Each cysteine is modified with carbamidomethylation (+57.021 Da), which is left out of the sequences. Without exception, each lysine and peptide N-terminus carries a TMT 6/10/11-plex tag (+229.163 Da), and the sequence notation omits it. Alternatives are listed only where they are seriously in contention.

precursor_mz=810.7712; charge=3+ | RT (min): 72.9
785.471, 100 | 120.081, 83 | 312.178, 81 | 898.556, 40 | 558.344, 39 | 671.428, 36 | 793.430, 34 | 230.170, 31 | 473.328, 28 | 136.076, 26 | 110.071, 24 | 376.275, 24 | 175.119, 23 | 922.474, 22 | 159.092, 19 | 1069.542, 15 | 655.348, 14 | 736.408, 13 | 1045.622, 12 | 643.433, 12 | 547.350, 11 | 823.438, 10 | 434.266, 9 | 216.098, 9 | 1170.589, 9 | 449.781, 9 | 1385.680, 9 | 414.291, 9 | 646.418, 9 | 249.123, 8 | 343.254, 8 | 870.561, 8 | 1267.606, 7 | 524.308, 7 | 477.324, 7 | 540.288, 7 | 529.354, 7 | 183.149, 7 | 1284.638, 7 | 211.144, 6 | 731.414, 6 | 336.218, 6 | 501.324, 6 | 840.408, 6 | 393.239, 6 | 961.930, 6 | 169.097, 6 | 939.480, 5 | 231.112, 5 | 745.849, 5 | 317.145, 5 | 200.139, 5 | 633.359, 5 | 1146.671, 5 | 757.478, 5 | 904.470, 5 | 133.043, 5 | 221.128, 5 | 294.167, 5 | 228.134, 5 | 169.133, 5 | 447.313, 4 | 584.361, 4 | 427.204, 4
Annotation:
- y1 +R, 175.119
- y2 +H, 312.178
- y3 +D, 427.204
- y4 +L, 540.288
- y6 +PV, 736.408
- y7 +G, 793.430
- y8 +E, 922.474
- y9 +F, 1069.542
- y10 +T, 1170.589
- y11 +N, 1284.638
- y12 +T, 1385.680
- b1 +L, 343.254
- b2 +A, 414.291
- b3 +S, 501.324
- b4 +G, 558.344
- b5 +I, 671.428
- b6 +N, 785.471
- b7 +L, 898.556
- b8 +F, 1045.622
- b9 +T, 1146.671
- y2-H2O, 294.167
- y8-H2O, 904.470
- y11-NH3, 1267.606
- a3, 473.328
- a5, 643.433
- a6, 757.478
- a7, 870.561
- internal IN-CO, 200.139
- internal TN, 216.098
- internal FT-CO, 221.128
- internal IN, 228.134
- internal FT-H2O, 231.112
- internal FT, 249.123
- internal TNT, 317.145
- imm H, 110.071
- imm F, 120.081
- cleaved tag, 230.170
Match: LASGINLFTNTFEGPVLDHR
Confidence in the match: 99%
Other contenders: none
Modified residues: only the fixed ones
Intensity explained: 76%
Bonds covered: 18 of 19
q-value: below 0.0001
Source protein: Complement component C8 beta chain (C8b, Q8BH35)
Observed mass: 2429.292 Da

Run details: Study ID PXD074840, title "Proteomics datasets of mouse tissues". organism=Mus musculus. The sample: strain: C57BL/6N; sex: male and female mixed in TMT set. Proteins were subjected to digestion with trypsin. The mass spectrometer used was Orbitrap Exploris 240, with HCD as the fragmentation method.